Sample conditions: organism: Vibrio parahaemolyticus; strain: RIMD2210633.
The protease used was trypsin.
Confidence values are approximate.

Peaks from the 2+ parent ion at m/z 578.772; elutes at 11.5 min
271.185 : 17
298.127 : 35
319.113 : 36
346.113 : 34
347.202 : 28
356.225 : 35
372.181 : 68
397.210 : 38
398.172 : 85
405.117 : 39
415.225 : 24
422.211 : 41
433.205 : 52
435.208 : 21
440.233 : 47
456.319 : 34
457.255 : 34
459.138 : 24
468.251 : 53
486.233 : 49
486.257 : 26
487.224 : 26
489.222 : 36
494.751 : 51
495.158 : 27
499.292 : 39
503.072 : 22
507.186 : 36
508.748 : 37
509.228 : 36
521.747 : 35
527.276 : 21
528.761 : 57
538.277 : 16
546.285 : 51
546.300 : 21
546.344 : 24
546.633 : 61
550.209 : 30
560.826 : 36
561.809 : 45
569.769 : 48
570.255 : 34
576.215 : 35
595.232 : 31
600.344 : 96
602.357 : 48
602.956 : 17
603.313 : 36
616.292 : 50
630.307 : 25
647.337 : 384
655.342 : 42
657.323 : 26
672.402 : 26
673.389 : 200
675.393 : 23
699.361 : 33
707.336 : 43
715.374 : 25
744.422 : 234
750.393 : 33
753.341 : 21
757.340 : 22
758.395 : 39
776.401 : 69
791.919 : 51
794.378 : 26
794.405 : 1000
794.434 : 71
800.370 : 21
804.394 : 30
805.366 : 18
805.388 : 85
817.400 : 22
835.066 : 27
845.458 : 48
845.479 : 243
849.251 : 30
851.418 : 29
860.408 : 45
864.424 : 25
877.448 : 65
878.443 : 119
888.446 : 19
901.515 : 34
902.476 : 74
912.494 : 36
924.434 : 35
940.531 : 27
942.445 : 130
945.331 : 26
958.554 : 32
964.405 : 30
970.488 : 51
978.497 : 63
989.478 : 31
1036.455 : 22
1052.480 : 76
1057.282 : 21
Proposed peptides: {"NTM[Oxidation]FTLEER": "good"}
Formula: C48H77N13O18S
Monoisotopic mass: 1155.5230 Da
Share of listed intensity explained: 30%
Cleavages seen: 5 of 8
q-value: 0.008
Measured neutral mass: 1155.529 Da
Stretches of unproven order: T2-M3, E7-R9
What each peak is:
ion	m/z
y3	433.205
y8^2+	521.747
y4	546.285
parent-H2O^2+	569.769
parent-NH3^2+	570.255
y5-NH3	630.307
y5	647.337
y6-H2O	776.401
y6	794.405
b8-H2O	964.405